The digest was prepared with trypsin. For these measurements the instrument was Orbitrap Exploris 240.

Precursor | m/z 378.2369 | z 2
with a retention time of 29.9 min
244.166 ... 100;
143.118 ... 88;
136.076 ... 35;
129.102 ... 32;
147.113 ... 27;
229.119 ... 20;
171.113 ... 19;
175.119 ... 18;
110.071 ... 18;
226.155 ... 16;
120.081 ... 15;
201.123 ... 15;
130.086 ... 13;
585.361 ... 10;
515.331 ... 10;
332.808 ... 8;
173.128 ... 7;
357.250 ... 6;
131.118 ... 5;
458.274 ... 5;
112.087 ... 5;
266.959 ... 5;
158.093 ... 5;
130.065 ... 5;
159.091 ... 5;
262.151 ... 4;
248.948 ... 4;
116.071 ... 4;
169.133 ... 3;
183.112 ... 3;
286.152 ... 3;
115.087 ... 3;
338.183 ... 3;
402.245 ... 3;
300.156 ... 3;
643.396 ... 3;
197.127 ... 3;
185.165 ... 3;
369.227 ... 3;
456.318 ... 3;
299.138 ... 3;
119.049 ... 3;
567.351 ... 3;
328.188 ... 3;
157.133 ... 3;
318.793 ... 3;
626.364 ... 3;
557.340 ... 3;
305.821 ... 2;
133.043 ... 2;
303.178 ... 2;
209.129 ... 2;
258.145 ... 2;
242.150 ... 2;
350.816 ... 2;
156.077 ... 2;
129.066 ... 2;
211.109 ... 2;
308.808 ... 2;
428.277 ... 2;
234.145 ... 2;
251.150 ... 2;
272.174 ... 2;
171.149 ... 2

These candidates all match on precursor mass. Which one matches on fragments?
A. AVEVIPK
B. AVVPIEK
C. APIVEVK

A

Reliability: confident
Ions assigned:
m/z 129.102: y1-H2O
m/z 130.086: y1-NH3
m/z 143.118: a2
m/z 147.113: y1
m/z 171.113: b2
m/z 201.123: int VE-CO
m/z 211.109: int VE-H2O
m/z 226.155: y2-H2O
m/z 229.119: int VE
m/z 244.166: y2
m/z 300.156: b3
m/z 328.188: int VEV
m/z 357.250: y3
m/z 456.318: y4
m/z 567.351: y5-H2O
m/z 585.361: y5